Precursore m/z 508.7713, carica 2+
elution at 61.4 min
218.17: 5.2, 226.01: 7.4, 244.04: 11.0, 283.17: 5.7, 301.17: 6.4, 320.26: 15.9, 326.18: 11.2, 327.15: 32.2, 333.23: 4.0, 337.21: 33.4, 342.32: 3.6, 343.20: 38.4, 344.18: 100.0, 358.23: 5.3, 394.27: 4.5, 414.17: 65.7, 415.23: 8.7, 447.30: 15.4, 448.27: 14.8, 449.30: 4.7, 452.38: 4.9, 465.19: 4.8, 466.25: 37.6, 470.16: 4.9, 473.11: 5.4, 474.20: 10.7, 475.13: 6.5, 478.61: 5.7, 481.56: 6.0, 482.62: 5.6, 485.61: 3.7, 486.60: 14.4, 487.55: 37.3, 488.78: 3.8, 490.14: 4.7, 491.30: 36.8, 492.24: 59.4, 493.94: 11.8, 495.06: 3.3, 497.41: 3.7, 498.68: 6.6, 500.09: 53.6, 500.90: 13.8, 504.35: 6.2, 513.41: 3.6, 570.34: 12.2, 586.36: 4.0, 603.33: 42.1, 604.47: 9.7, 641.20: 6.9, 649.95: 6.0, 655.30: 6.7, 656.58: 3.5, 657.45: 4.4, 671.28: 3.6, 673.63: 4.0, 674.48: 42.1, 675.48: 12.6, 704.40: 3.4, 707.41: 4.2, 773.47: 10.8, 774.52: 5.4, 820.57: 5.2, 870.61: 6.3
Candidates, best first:
  (carb)-SIVAVGNDAK | 0.85
Mods: carbamylation on the N-terminus
Formula: C42H73N13O16
Intensity explained: 39%
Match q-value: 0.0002
From protein: Cell shape-determining protein MreB (mreB, Q01465)
Neutral mass: 1015.528 Da
Interpreted peaks: 218.17 = y2; 226.01 = b2-H2O; 244.04 = b2; 333.23 = y3; 343.20 = b3; 414.17 = b4; 415.23 = b4 13C; 447.30 = y4; 500.09 = prec-H2O^2+; 504.35 = y5; 513.41 = b5; 570.34 = b6; 586.36 = y6-NH3; 603.33 = y6; 604.47 = y6 13C; 674.48 = y7; 675.48 = y7 13C; 773.47 = y8; 774.52 = y8 13C; 870.61 = b9

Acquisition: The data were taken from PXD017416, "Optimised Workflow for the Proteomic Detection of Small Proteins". Sample species: Bacillus subtilis subsp. subtilis str. 168. Conditions of this sample: strain: 168 trp+; material: cells; extract: Lys-C digest; method: LTQ Orbitrap Elite, CID. Note that fragmentation was by CID. MS2 resolution: low (0.5 m/z tolerance).